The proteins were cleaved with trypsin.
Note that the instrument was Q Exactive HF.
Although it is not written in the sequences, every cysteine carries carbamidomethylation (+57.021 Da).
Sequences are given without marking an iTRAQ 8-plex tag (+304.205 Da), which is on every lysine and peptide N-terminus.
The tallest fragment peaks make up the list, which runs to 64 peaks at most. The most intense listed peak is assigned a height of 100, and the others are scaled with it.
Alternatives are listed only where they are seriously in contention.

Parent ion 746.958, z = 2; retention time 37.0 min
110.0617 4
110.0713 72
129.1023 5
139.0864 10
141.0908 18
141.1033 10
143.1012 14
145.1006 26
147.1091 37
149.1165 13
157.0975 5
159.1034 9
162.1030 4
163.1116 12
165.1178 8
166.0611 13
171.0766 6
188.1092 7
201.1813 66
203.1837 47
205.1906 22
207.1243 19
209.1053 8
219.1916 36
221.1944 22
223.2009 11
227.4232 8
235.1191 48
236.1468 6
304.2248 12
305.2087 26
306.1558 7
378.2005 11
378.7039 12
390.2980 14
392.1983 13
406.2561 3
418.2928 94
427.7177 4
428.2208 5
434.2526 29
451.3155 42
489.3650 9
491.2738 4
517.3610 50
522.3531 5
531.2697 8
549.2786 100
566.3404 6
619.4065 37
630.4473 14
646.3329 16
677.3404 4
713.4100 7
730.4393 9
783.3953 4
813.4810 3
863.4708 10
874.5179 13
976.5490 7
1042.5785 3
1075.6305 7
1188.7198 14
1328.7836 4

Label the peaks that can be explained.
[(418.2928, "b1+"), (517.3610, "b2+"), (451.3155, "y1+"), (619.4065, "y3+"), (305.2087, "cleaved tag"), (630.4473, "b3+"), (390.2980, "a1+"), (874.5179, "b5+"), (863.4708, "y5+"), (730.4393, "y4-H2O+"), (489.3650, "a2+"), (976.5490, "y6+"), (1075.6305, "y7+"), (522.3531, "y2+")]

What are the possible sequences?
LVIDEPAK, probability 99%

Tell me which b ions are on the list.
b1, b2, b3 and b5.

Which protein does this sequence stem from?
Mitochondrial ribosomal protein L24 (MRPL24, A0A8C2NHS3), residues 206 to 213 (not unique: other genes encoding it, 1).

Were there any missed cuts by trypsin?
None were missed.

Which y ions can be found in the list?
y1, y2, y3, y5, y6 and y7.